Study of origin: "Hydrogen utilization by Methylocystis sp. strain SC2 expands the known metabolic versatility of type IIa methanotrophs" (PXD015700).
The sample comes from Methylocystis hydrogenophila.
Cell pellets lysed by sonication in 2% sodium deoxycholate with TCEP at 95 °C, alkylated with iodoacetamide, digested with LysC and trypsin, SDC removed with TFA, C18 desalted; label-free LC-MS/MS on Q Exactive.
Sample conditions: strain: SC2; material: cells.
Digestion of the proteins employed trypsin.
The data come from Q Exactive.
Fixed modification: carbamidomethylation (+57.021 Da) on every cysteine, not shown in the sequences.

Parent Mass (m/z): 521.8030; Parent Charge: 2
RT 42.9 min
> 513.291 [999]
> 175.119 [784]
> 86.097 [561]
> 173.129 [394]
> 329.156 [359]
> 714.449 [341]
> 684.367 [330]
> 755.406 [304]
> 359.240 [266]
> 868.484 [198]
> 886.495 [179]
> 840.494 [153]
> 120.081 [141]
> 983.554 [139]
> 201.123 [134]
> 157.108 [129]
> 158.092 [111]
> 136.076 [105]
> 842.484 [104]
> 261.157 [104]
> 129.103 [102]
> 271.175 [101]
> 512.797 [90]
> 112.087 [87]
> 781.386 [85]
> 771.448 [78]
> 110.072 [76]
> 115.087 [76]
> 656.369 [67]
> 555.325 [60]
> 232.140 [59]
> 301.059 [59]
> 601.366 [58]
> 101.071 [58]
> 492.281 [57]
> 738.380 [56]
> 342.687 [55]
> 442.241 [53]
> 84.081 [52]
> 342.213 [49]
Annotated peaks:
86.097  Imm-L/I
112.087  Imm-R-NH3
157.108  y1-H2O
158.092  y1-NH3
175.119  y1
271.175  y2-NH3
329.156  b3
342.213  y3-NH3
342.687  b6^2+
359.240  y3
442.241  b4
512.797  prec-H2O^2+
513.291  prec-NH3^2+
555.325  b5
601.366  y5
656.369  a6
684.367  b6
714.449  y6
738.380  b7-NH3
755.406  b7
840.494  a8
868.484  b8
886.495  y8
Sequence: RGDIIEAIR [99%]
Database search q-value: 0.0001